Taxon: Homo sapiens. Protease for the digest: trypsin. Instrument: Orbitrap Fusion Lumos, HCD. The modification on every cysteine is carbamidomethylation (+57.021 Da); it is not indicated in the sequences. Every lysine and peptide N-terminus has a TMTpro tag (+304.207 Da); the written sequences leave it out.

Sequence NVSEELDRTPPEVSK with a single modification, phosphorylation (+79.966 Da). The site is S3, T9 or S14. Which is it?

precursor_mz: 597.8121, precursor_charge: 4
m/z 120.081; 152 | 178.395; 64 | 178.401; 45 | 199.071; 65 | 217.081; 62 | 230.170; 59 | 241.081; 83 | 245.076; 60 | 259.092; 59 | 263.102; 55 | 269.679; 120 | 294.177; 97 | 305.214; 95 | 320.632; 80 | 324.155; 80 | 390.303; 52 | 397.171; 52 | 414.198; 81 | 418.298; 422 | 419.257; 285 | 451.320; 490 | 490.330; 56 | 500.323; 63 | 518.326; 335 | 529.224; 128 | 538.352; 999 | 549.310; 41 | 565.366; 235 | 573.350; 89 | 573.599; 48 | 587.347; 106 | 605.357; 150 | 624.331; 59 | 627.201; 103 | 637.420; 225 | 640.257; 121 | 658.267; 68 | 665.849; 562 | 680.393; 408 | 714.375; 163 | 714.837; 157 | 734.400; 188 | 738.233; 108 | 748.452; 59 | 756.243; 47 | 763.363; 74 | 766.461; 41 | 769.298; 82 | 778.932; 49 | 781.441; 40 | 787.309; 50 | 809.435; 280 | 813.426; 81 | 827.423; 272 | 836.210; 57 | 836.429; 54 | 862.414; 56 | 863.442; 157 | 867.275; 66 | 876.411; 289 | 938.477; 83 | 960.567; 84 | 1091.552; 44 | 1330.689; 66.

ion(s): y2 at 538.352, y3 at 637.420 and b12++ at 876.411 | fits: T9 | does not fit: S14. On the basis of b3 at 605.357, b4 at 734.400 and b5 at 863.442, the site that fits is T9, not S3. NVSEELDRT(+79.97)PPEVSK, modified at T9.

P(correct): 99%
Identified fragments: 199.071 [int. SE-H2O]; 217.081 [int. SE]; 241.081 [int. EE-H2O]; 259.092 [int. EE]; 269.679 [y2++]; 305.214 [cleaved tag]; 324.155 [int. PPE]; 419.257 [b1]; 451.320 [y1]; 490.330 [a2]; 518.326 [b2]; 538.352 [y2]; 587.347 [b3-H2O]; 605.357 [b3]; 624.331 [b8++]; 637.420 [y3]; 665.849 [b9-H3PO4++]; 714.375 [b10-H3PO4++]; 714.837 [b9++]; 734.400 [b4]; 748.452 [y4-H2O]; 763.363 [b10++]; 766.461 [y4]; 778.932 [y11-H3PO4++]; 827.423 [b12-H3PO4++]; 863.442 [b5]; 876.411 [b12++]; 960.567 [y6]; 1091.552 [b7]; 1330.689 [b9-H3PO4]